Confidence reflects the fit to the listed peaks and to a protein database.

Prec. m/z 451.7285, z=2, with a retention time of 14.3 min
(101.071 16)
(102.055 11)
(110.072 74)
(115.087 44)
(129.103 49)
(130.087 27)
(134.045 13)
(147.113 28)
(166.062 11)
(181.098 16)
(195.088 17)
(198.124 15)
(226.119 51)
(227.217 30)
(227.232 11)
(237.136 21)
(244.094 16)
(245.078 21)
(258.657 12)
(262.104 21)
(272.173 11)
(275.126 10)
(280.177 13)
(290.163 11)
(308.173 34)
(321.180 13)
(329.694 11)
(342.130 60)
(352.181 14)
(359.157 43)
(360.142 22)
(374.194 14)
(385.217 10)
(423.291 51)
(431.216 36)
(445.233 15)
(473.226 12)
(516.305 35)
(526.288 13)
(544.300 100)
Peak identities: 134.045 [y1 +D], 262.104 [y2 +Q], 359.157 [y3 +P], 237.136 [b2 +VH], 374.194 [b3 +H], 431.216 [b4 +G], 544.300 [b5 +L], 321.180 [b6^2 +P], 244.094 [y2-18], 245.078 [y2-17], 342.130 [y3-17], 526.288 [b5-18], 516.305 [a5], 195.088 [internal-HG], 198.124 [internal-PQ-28], 226.119 [internal-PQ], 275.126 [internal-HH], 308.173 [internal-HGL], 445.233 [internal-HHGL], 101.071 [immonium Q], 110.072 [immonium H]
Match: VHHGLPQD - firm
Elemental formula: C39H59N13O12 | Error: +2.0 ppm | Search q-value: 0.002 | Source protein: Zgc:55673 protein (lsm14b, A8E580) | Residues: 83-90 | Taxon: Danio rerio | Termini: one end was not made by the enzyme

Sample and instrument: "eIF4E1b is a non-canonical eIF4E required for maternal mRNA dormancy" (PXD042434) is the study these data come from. Source species: Danio rerio. Anti-GFP agarose immunoprecipitation from oocyte or embryo lysates, on-bead tryptic digestion; nanoLC (PepMap C18, 120 min gradient) on Orbitrap Exploris 480 or Orbitrap Eclipse with FAIMS, data-dependent acquisition. The proteins underwent trypsin digestion. Note that fragmentation was by HCD.